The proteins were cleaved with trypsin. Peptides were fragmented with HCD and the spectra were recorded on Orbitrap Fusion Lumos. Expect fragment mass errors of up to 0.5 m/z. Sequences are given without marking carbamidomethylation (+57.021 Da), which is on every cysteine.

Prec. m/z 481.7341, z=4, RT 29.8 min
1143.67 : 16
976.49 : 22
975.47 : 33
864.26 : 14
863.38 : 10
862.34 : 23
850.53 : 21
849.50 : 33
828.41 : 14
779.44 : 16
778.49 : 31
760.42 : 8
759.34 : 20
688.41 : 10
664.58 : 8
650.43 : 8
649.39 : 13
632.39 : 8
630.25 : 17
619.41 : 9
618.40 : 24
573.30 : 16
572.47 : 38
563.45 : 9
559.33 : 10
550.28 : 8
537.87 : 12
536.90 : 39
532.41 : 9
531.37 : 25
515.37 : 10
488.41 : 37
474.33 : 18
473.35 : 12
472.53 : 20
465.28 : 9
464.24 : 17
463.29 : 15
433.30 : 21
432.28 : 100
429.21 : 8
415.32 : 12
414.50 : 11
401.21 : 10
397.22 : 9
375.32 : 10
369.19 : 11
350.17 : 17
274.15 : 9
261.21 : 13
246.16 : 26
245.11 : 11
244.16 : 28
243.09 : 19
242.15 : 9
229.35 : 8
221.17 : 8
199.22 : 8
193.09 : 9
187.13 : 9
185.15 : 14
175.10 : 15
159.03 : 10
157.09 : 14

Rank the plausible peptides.
YIHHYNFPAYSVGEAR [high, 99%]

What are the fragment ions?
y(4) at 432.28 | b(8)^2 at 536.90 | b(9)^2 at 572.47 | b(7)^2 at 488.41 | b(7) at 975.47 | y(2) at 246.16 | y(5) at 531.37 | y(6) at 618.40 | b(7) M+1 at 976.49 | y(4) M+1 at 433.30 | b(9) at 1143.67 | y(1) at 175.10 | b(6) at 828.41 | y(3) at 375.32 | b(11)-H2O^2 at 688.41 | y(5) M+1 at 532.41 | y(6) M+1 at 619.41 | b(9)-H2O^2 at 563.45 | y(14)^3 at 550.28 | y(2)-NH3 at 229.35

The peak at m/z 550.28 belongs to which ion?
m/z 550.28 is y(14)^3: the last 14 residues (HHYNFPAYSVGEAR), charge 3+.

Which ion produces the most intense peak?
For m/z 432.28, the assignment is y(4): the last 4 residues (GEAR), charge 1+.

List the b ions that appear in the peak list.
b6, b7, b8 and b9.

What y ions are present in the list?
y1, y2, y3, y4, y5, y6 and y14.